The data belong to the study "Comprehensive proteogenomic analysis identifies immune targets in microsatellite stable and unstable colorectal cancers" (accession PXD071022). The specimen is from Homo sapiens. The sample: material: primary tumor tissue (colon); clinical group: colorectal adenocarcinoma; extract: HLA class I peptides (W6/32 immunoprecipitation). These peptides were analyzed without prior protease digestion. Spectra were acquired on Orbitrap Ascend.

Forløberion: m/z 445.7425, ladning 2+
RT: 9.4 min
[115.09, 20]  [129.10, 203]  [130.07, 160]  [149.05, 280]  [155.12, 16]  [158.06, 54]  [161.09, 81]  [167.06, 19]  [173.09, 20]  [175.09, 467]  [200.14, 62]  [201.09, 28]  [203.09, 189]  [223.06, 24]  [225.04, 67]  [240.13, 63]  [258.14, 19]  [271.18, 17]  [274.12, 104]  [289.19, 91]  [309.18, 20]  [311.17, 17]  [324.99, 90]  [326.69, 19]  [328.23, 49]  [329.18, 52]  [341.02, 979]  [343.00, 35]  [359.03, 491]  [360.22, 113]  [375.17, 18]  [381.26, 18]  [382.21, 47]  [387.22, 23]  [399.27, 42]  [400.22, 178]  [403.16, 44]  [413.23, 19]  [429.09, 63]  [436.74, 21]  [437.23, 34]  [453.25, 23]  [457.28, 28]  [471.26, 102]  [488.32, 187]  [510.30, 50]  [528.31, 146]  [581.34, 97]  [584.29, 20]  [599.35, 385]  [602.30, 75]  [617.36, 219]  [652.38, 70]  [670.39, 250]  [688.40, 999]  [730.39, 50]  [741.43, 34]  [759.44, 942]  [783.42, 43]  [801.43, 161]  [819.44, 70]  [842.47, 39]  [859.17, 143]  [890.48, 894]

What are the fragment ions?
161.09 [y(2)], 289.19 [y(3)], 360.22 [y(4)], 488.32 [y(5)], 617.36 [y(6)], 309.18 [y(6)++], 688.40 [y(7)], 759.44 [y(8)], 203.09 [b(2)], 274.12 [b(3)], 403.16 [b(4)], 602.30 [b(6)], 730.39 [b(7)], 801.43 [b(8)], 271.18 [y(3)-H2O], 599.35 [y(6)-H2O], 670.39 [y(7)-H2O], 741.43 [y(8)-H2O], 584.29 [b(6)-H2O], 783.42 [b(8)-H2O], 175.09 [a(2)], 375.17 [a(4)], 436.74 [precursor-H2O++], 437.23 [precursor-NH3++], 890.48 [precursor], 173.09 [internal AE-CO], 200.14 [internal KA], 201.09 [internal AE], 240.13 [internal EK-H2O], 258.14 [internal EK], 311.17 [internal AEK-H2O], 328.23 [internal KAK], 329.18 [internal AEK], 399.27 [internal KAKA], 400.22 [internal AAEK], 457.28 [internal EKAK]

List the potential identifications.
MAAEKAKAA (near certain)

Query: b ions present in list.
b2, b3, b4, b6, b7 and b8.